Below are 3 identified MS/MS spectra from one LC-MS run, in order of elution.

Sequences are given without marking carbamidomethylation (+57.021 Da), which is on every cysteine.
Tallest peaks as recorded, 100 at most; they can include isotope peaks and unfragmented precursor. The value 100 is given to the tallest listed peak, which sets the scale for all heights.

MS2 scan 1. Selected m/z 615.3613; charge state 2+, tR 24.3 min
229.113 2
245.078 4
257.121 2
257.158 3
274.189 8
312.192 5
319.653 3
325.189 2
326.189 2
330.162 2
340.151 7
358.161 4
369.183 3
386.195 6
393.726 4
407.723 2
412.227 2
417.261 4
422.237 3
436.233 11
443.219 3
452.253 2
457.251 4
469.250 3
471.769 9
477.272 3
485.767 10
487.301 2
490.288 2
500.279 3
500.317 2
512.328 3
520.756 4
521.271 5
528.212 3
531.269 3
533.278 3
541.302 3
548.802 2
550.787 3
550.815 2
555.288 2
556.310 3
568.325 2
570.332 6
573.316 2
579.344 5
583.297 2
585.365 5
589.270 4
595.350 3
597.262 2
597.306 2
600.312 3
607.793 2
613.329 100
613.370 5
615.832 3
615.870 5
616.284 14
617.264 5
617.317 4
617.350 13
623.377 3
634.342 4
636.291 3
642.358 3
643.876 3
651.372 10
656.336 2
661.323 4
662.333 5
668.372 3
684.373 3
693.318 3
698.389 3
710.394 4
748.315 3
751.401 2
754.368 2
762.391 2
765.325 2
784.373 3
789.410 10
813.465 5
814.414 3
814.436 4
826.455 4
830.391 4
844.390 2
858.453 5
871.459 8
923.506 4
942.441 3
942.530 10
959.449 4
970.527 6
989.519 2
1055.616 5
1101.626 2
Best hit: FLRPHYGVLK
ID confidence: 0.90
Lower-ranked matches: none
Elemental formula: C60H92N16O12
Calculated mass: 1228.7081 Da
Explained intensity: 16%
Order not fixed by the main ion series: F1-R3, P4-H5, L9-K10
Fragment ions: b6++ = 407.723; b3 = 417.261; b7++ = 436.233; b8++ = 485.767; a5 = 623.377; b5-NH3 = 634.342; b5 = 651.372; y7 = 813.465; b6 = 814.436; b7 = 871.459; a8 = 942.530; b8 = 970.527

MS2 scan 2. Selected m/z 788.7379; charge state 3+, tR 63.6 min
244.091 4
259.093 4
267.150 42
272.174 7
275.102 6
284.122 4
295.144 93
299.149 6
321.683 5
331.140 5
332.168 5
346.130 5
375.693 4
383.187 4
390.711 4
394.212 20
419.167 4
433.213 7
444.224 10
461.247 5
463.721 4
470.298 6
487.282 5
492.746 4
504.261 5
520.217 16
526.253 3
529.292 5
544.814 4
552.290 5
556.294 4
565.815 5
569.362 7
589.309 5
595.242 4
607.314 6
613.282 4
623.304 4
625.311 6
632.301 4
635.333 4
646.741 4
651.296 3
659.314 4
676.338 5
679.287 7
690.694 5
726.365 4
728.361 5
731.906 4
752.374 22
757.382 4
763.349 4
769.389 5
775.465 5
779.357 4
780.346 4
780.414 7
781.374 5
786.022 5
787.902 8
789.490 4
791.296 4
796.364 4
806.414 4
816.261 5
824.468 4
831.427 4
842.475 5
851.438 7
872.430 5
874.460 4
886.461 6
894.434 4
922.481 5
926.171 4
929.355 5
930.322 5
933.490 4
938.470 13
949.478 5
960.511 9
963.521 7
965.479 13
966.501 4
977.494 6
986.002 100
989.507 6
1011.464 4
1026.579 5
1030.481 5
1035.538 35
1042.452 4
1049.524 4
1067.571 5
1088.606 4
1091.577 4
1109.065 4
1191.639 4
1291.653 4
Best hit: FFVPESDHLTLLNVYQQWK
ID confidence: 0.99
Lower-ranked matches: none
Elemental formula: C113H162N26O30
Calculated mass: 2363.1950 Da
Explained intensity: 47%
Order not fixed by the main ion series: P4-T10, Q17-K19
Fragment ions: a2 = 267.150; b2 = 295.144; b3 = 394.212; y3-NH3 = 444.224; y3 = 461.247; y4 = 589.309; y17+++ = 690.694; y5 = 752.374; b13++ = 757.382; y6 = 851.438; y7 = 965.479; y16-NH3++ = 977.494; y16++ = 986.002; y17++ = 1035.538; y18++ = 1109.065; y9 = 1191.639

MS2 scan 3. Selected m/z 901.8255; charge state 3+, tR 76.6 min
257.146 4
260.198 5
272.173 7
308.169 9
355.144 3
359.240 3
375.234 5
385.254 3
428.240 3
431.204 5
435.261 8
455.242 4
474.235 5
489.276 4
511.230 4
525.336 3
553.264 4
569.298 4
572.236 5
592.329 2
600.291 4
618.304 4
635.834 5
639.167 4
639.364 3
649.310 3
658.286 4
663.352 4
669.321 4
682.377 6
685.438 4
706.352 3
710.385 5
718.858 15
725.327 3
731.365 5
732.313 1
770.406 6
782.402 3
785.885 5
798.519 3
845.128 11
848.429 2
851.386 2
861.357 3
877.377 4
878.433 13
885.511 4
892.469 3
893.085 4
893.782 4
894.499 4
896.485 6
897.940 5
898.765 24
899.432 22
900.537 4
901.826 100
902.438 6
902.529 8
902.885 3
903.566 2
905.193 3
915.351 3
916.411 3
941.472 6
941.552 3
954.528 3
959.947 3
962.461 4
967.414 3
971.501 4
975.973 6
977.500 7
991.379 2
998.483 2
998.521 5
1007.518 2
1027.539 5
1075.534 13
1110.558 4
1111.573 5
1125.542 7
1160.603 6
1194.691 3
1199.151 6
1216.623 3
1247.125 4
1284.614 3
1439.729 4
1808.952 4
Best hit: AVHFYLQEHPDIINDLLNVLALR
ID confidence: 0.90
Lower-ranked matches: none
Elemental formula: C125H195N33O34
Calculated mass: 2702.4544 Da
Explained intensity: 29%
Order not fixed by the main ion series: A1-V2, L6-H9, P10-D11, N14-L16, N18-L20, A21-R23
Fragment ions: b3 = 308.169; y3 = 359.240; b4 = 455.242; b5-H2O = 600.291; b5 = 618.304; b11++ = 669.321; y6 = 685.438; b13++ = 782.402; y7 = 798.519; y21+++ = 845.128; p+++ = 901.826; b9 = 1125.542

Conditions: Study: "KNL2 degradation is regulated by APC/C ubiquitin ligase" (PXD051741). This one is from Arabidopsis thaliana. Recorded for this sample: extract: IgG bead affinity purification, in-gel tryptic digest. Proteins were cut into peptides with trypsin. Acquisition instrument: maXis.